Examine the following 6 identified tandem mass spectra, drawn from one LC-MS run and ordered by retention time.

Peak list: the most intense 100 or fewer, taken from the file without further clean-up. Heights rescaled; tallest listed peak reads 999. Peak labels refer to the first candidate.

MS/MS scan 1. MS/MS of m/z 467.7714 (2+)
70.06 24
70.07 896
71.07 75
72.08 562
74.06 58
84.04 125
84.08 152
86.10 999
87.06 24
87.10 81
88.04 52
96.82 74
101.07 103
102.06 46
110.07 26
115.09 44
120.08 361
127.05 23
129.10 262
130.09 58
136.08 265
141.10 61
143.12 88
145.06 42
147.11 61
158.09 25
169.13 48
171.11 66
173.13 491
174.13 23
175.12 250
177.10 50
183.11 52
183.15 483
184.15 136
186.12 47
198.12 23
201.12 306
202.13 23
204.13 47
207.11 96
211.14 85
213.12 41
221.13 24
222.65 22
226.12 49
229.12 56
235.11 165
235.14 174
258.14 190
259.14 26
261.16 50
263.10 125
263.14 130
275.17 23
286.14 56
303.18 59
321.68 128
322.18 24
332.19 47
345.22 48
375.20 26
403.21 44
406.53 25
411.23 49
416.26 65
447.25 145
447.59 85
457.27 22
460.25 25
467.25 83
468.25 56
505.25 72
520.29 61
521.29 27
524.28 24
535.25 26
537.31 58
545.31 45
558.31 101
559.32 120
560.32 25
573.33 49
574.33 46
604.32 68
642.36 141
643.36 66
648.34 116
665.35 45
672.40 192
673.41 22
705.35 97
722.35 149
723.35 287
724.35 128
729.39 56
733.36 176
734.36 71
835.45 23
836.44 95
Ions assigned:
- imm. L/I, 86.10
- imm. V, 72.08
- imm. Y, 136.08
- y1, 175.12
- y6, 672.40
- a2, 235.14
- b2, 263.14
- y5, 559.32
- imm. L/I isotope, 87.10
- int(DVA), 286.14
- imm. D, 88.04
- y3, 345.22
- y5 isotope, 560.32
- y1-NH3, 158.09
- y4, 460.25
- y6 isotope, 673.41
- b4-H2O, 457.27
Proposed peptide: VYIVDVAR
Match probability: 95%
Precursor mass error: -0.1 ppm | Intensity explained: 27% | Observed mass: 933.528 Da

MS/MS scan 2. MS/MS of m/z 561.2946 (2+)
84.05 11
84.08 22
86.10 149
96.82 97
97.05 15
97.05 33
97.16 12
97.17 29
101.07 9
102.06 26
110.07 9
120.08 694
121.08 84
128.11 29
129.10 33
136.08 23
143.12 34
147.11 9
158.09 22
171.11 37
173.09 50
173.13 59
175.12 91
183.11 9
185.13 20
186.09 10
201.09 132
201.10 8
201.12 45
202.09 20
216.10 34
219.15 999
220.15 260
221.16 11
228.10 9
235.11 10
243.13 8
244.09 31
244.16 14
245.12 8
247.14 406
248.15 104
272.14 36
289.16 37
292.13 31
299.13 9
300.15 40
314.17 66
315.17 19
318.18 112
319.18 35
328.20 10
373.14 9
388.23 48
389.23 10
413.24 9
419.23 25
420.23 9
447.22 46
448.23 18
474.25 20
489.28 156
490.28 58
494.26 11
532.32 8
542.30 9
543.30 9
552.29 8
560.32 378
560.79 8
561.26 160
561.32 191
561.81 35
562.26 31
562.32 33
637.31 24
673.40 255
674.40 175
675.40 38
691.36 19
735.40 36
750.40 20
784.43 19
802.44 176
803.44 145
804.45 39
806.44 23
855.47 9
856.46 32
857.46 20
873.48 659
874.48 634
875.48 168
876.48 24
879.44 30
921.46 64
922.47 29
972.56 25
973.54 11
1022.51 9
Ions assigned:
- imm. F, 120.08
- imm. L/I, 86.10
- imm. F isotope, 121.08
- y9, 921.46
- a2, 173.13
- b2, 201.12
- y7, 735.40
- y1-H2O, 129.10
- int(DAG), 244.09
- y9 isotope, 922.47
- imm. E, 102.06
- y8, 806.44
- imm. K-NH3, 84.08
- imm. E-H2O, 84.05
- y4, 494.26
- y10, 1022.51
- b2-H2O, 183.11
- y1, 147.11
- precursor-H2O(2+), 552.29
Proposed peptide: VTDAGALFAEK
Match probability: 90%
Precursor mass error: -1.6 ppm | Intensity explained: 17% | Observed mass: 1120.575 Da
Probably co-isolated: FVAELATVNR/2 at m/z 560.31, with y1 175.12, b2 247.14, y2 289.16, b3 318.18, y3 388.23, b4 447.22, y4 489.28, y5 560.32, y6 673.40, y7 802.44, y8 873.48

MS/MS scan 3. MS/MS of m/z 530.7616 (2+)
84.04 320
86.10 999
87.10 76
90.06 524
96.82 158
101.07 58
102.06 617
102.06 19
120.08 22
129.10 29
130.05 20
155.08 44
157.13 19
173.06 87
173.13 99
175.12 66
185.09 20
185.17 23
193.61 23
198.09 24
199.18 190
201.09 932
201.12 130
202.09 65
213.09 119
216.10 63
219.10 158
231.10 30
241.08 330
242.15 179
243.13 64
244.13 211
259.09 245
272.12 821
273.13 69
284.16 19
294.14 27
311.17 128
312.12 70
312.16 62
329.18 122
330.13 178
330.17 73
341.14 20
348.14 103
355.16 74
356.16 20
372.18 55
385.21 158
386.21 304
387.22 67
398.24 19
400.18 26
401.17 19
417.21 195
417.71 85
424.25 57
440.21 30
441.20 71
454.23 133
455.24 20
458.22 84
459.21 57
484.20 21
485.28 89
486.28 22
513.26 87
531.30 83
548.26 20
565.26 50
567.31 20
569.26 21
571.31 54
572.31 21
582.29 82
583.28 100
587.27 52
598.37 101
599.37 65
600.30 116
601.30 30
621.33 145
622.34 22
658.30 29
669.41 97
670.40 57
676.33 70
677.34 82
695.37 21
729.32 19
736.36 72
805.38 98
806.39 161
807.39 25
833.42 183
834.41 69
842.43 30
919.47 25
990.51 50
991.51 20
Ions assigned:
- imm. L/I, 86.10
- y2-H2O, 201.09
- b3, 272.12
- imm. E, 102.06
- y1, 90.06
- int(EE-H2O), 241.08
- imm. E-H2O, 84.04
- int(EE), 259.09
- a3, 244.13
- int(IQ), 242.15
- y3-H2O, 330.13
- y2, 219.10
- b4, 385.21
- int(SI), 201.12
- int(IQS-H2O), 311.17
- int(IQS), 329.18
- b6, 600.30
- y3, 348.14
- b6-NH3, 583.28
- int(SI-CO), 173.13
- b2, 173.06
- b5, 513.26
- int(QSIE), 458.22
- b6-H2O, 582.29
- imm. L/I isotope, 87.10
- int(SIE), 330.17
- b3 isotope, 273.13
- y2-H2O isotope, 202.09
- int(IE), 243.13
- int(QS), 216.10
- int(SIE-H2O), 312.16
- imm. Q, 101.07
- int(SIEE), 459.21
- int(IEE), 372.18
- int(EE-CO), 231.10
- b8, 842.43
- b6 isotope, 601.30
- y6-H2O, 658.30
- int(QS-H2O), 198.09
- b7-H2O, 695.37
- y5, 548.26
- int(GVIQ), 398.24
Proposed peptide: DGVIQSIEEA
Match probability: 99%
Precursor mass error: +0.2 ppm | Intensity explained: 67% | Observed mass: 1059.509 Da
Probably co-isolated: RAYGIDEIALVPGGR/3 at m/z 529.63, with y1 175.12, y4 386.21, y5 485.28, y6 598.37, y7 669.41, b7 805.38

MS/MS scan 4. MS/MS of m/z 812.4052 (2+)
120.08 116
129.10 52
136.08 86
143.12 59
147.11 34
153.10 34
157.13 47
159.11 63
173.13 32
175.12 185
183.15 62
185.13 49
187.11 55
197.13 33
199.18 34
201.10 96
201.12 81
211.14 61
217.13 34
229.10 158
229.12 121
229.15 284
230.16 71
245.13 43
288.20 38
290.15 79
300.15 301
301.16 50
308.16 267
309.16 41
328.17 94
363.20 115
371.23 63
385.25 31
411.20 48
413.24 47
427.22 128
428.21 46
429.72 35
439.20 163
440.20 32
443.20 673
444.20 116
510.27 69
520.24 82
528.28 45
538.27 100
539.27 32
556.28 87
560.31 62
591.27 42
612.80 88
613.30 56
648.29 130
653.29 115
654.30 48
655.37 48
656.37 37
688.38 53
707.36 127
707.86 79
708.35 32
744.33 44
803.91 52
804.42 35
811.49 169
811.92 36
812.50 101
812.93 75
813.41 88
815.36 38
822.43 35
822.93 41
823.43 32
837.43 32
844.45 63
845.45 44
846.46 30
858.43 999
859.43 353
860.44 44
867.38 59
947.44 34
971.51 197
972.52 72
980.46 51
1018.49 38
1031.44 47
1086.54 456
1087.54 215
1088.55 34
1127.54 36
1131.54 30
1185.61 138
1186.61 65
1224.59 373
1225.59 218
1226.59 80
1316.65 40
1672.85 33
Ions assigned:
- y8, 858.43
- int(PMVD), 443.20
- y10, 1086.54
- y8 isotope, 859.43
- b3, 308.16
- y10 isotope, 1087.54
- y9, 971.51
- y1, 175.12
- b4, 439.20
- y11, 1185.61
- y6, 648.29
- y13(2+), 707.36
- int(PMVD) isotope, 444.20
- b6, 653.29
- b5, 538.27
- int(VPM), 328.17
- int(PMVDL), 556.28
- y4, 520.24
- y13(2+) isotope, 707.86
- y2, 290.15
- y9 isotope, 972.52
- a5, 510.27
- y11 isotope, 1186.61
- a4, 411.20
- b6 isotope, 654.30
- y8 2nd isotope, 860.44
- y5, 591.27
- b3 isotope, 309.16
- y12, 1316.65
- y8(2+), 429.72
- y10 2nd isotope, 1088.55
- y13(2+) 2nd isotope, 708.35
- b4 isotope, 440.20
- b5 isotope, 539.27
Proposed peptide: (-17.03)-QVPMVDLPLGATEDR
Match probability: 99%
Precursor mass error: -1.0 ppm | Intensity explained: 52% | Observed mass: 1622.796 Da

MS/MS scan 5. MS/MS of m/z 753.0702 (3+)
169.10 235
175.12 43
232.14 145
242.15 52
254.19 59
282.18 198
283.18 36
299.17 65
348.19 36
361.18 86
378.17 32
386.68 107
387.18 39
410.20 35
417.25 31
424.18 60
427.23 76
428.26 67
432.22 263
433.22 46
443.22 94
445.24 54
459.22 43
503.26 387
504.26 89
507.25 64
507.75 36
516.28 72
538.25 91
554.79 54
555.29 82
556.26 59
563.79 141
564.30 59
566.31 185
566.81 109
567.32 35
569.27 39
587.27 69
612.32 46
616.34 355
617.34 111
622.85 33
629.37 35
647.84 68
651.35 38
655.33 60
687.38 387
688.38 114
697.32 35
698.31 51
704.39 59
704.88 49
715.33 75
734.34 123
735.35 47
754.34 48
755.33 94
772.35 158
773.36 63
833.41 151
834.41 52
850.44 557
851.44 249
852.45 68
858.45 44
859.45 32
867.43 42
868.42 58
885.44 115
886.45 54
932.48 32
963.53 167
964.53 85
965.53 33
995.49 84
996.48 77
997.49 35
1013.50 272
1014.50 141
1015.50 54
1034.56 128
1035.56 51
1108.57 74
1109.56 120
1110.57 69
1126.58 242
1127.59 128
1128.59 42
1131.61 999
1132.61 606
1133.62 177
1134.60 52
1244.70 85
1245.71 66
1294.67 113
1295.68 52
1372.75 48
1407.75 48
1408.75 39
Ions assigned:
- y11, 1131.61
- y11 isotope, 1132.61
- y8, 850.44
- y5, 503.26
- y7, 687.38
- y6, 616.34
- b10, 1013.50
- y4, 432.22
- y8 isotope, 851.44
- b11, 1126.58
- int(PA), 169.10
- int(LPA), 282.18
- y11(2+), 566.31
- y11 2nd isotope, 1133.62
- y9, 963.53
- b8, 772.35
- y8-NH3, 833.41
- y2, 232.14
- b10 isotope, 1014.50
- y10, 1034.56
- b11 isotope, 1127.59
- b11-NH3, 1109.56
- b9, 885.44
- y7 isotope, 688.38
- b13, 1294.67
- y6 isotope, 617.34
- y11(2+) isotope, 566.81
- b8-NH3, 755.33
- int(SVQQ), 443.22
- y5 isotope, 504.26
- y3, 361.18
- y9 isotope, 964.53
- y12, 1244.70
- b10-H2O, 995.49
- b10-NH3, 996.48
- int(QQGL), 427.23
- b7, 715.33
- b11-H2O, 1108.57
- int(PAIYA), 516.28
- b6, 587.27
- b11-NH3 isotope, 1110.57
- y8 2nd isotope, 852.45
- y12 isotope, 1245.71
- int(QGL), 299.17
- b8 isotope, 773.36
- b9-NH3, 868.42
- b10 2nd isotope, 1015.50
- b9 isotope, 886.45
- int(PAIY), 445.24
- y8-NH3 isotope, 834.41
- int(LQ), 242.15
- b13 isotope, 1295.68
- b7-NH3, 698.31
- y10 isotope, 1035.56
- y13, 1372.75
- b14, 1407.75
- y4 isotope, 433.22
- y1, 175.12
- b5, 459.22
- b9-H2O, 867.43
- b11 2nd isotope, 1128.59
- b6-H2O, 569.27
- b14 isotope, 1408.75
- int(AIY), 348.19
- int(LPA) isotope, 283.18
- b10-NH3 isotope, 997.49
- y11(2+) 2nd isotope, 567.32
- int(PAIYAL), 629.37
- b7-H2O, 697.32
- y12(2+), 622.85
- y9 2nd isotope, 965.53
Proposed peptide: QGSSVQQGLQLPAIYALAAEGR
Match probability: 99%
Precursor mass error: +1.1 ppm | Intensity explained: 85% | Observed mass: 2256.189 Da

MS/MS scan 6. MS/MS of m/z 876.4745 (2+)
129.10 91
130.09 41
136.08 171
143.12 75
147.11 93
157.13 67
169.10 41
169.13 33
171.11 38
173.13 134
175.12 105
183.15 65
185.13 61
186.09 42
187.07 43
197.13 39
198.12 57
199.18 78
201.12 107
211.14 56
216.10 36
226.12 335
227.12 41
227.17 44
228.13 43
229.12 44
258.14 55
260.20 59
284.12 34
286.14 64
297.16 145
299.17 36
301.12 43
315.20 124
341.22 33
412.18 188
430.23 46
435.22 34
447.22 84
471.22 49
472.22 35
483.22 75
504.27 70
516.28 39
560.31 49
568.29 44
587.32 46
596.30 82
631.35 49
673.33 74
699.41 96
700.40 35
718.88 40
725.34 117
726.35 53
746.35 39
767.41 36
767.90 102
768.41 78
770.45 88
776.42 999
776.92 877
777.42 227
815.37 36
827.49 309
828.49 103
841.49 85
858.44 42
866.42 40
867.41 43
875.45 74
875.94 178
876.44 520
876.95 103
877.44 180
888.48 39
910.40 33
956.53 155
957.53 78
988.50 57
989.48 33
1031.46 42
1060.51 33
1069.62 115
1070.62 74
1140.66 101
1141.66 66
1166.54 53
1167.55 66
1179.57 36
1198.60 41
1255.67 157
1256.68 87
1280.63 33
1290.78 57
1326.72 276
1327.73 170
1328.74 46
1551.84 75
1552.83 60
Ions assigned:
- y14(2+), 776.42
- y14(2+) isotope, 776.92
- y7, 827.49
- y12, 1326.72
- y14(2+) 2nd isotope, 777.42
- int(PQAD), 412.18
- y12 isotope, 1327.73
- y11, 1255.67
- y8, 956.53
- int(PQA), 297.16
- a2, 173.13
- y9, 1069.62
- b2, 201.12
- y7 isotope, 828.49
- y14-NH3(2+), 767.90
- y10, 1140.66
- y1, 147.11
- y1-H2O, 129.10
- y11 isotope, 1256.68
- int(PQADAL), 596.30
- y8 isotope, 957.53
- int(PQADA), 483.22
- y14, 1551.84
- y9 isotope, 1070.62
- y4, 504.27
- y10 isotope, 1141.66
- y2, 260.20
- y12 2nd isotope, 1328.74
- y1-NH3, 130.09
- y13-H2O(2+), 718.88
- y14-H2O(2+), 767.41
Proposed peptide: TVPQADALEPLLDELK
Match probability: 99%
Precursor mass error: -0.5 ppm | Intensity explained: 52% | Observed mass: 1750.934 Da

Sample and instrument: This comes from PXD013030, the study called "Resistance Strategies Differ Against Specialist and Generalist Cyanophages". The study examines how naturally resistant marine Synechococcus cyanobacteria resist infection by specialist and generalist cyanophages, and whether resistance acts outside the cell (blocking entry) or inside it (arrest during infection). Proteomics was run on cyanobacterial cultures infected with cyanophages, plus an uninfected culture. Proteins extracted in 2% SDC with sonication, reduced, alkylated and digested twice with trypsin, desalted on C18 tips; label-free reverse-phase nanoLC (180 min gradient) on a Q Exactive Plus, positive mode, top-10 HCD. Experimental condition: organism: Synechococcus; treatment: uninfected. Protein digestion was performed with trypsin. Fragmentation technique: HCD.